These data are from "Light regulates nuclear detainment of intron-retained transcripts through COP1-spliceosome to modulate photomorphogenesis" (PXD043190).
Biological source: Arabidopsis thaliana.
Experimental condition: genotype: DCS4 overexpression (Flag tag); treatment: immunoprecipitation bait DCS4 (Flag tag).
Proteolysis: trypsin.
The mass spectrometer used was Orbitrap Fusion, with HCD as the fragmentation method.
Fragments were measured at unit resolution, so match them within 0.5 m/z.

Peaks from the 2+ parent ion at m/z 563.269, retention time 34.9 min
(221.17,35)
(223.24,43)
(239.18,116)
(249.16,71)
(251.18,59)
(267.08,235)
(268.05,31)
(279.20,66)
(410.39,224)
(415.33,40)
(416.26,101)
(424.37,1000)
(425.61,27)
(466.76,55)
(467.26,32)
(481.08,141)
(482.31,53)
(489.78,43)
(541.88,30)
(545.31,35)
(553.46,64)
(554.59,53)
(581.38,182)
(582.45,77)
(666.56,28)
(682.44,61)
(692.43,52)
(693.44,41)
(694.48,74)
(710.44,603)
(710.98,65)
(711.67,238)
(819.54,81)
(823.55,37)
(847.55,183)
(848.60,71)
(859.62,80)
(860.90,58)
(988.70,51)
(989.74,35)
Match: HESQVEHIF
P(correct): 0.99
Modified residues: none | Elemental formula: C50H72N14O16 | Neutral mass: 1124.523 Da | Order taken from the database: S3-V5
Fragment annotation: y(2) (279.20) | y(3) (416.26) | y(4) (545.31) | y(7) (859.62) | y(8) (988.70) | b(2) (267.08) | b(5) (581.38) | b(6) (710.44) | b(7) (847.55) | b(7)++ (424.37) | b(8)++ (481.08) | b(2)-H2O (249.16) | b(6)-H2O (692.43) | a(2) (239.18) | a(5) (553.46) | a(6) (682.44) | a(7) (819.54) | b(5) isotope (582.45) | b(7) isotope (848.60) | y(8) isotope (989.74)